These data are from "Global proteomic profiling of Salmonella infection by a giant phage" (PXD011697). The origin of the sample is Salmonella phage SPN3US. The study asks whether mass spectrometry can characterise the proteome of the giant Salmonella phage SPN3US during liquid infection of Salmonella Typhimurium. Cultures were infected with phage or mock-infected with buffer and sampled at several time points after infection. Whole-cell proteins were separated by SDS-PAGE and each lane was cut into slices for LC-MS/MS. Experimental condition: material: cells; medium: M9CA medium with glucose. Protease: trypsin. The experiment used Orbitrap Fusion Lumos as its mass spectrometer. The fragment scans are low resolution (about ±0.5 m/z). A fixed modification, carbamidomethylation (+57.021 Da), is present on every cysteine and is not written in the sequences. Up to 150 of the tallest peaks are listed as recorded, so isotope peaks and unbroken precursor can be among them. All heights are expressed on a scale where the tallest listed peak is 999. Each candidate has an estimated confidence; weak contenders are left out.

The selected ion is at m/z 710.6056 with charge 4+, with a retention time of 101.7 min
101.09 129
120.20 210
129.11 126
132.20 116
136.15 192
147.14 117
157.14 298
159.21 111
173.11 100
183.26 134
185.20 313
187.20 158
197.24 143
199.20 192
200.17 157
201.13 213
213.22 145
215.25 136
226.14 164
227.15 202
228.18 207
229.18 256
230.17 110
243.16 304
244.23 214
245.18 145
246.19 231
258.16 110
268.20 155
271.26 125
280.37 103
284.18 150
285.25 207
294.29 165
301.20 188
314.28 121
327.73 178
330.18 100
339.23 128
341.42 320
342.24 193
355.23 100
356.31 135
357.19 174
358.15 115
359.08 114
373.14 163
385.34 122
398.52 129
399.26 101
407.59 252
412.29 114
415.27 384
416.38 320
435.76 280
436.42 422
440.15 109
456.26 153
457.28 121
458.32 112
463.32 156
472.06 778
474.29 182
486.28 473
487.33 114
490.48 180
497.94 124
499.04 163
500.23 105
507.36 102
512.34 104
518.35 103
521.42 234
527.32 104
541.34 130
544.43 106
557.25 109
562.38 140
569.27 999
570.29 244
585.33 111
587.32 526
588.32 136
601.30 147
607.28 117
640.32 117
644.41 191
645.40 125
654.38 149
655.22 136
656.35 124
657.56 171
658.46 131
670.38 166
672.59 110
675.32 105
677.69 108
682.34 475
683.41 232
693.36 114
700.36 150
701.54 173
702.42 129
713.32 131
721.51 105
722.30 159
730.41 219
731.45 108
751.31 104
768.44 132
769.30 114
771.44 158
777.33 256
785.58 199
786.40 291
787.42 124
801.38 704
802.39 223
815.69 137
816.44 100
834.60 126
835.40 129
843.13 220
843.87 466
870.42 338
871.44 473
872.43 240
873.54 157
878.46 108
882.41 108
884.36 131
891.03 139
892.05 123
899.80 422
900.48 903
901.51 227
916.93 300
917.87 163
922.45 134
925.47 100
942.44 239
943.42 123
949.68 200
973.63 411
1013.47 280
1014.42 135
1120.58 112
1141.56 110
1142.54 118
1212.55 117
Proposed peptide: (+26)-LGAM(ox)ATINQVIDQETAQLVAEEMGHK (prob. 90%)
Modifications: an acetaldehyde adduct on the N-terminus and oxidation on M4
Precursor mass error: +1.4 ppm
Share of listed intensity explained: 30%
Backbone bonds with an ion: 18 of 25
Observed mass: 2838.393 Da
Assignments:
mz,ion
129.11,y1-H2O
147.14,y1
197.24,b2
268.20,b3
284.18,y2
341.42,y3
415.27,b4
486.28,b5
487.33,b5 13C
569.27,b6-H2O
570.29,b6-H2O 13C
587.32,b6
588.32,b6 13C
601.30,y5
700.36,b7
730.41,y6
731.45,y6 13C
801.38,y7
802.39,y7 13C
843.87,y15++
899.80,y16++
900.48,y8
901.51,y8 13C
925.47,b9-NH3
942.44,b9
943.42,b9 13C
949.68,y17++
1013.47,y9 or y18++
1141.56,y10
1212.55,y11